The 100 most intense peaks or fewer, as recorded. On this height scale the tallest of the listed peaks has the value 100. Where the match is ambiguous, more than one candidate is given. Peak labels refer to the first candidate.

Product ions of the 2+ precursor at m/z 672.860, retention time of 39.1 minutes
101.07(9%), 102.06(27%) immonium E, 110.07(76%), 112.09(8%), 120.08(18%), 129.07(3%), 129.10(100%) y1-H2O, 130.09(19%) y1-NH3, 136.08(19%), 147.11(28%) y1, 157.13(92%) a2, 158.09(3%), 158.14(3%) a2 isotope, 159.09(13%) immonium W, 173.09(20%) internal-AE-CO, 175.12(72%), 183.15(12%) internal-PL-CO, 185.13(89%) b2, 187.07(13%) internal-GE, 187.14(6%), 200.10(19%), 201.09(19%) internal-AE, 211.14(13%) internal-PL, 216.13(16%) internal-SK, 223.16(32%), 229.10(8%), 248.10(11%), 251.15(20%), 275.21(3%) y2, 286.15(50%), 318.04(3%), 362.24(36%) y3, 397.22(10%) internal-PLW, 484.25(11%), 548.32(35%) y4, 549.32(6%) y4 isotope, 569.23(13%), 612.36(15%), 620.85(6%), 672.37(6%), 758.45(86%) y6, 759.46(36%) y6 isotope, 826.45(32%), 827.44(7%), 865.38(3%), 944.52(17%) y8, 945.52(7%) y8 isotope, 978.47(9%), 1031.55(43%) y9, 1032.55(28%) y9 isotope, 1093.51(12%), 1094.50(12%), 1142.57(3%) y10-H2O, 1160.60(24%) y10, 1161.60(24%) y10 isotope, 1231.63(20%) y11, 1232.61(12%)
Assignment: IAESGEPLWSKK, high, 99%
Mods: none
Calculated mass: 1343.7085 Da
Explained intensity: 63%
Bonds covered: 9 of 11
Order not shown by the fragments: G5-E6, P7-L8

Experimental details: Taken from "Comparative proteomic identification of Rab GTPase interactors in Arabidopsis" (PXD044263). Sampled organism(s): Arabidopsis thaliana. Experimental condition: strain: Col-0; material: roots; treatment: naphthyl acetic acid; dose: 5 µM; time: 3 days after treatment (17 days growth); medium: 0.3x Murashige and Skoog, 1% sucrose, liquid; extract: anti-GFP co-immunoprecipitation of crosslinked microsomes. Enzymatic digestion was performed using trypsin. The peptides were measured on Q Exactive.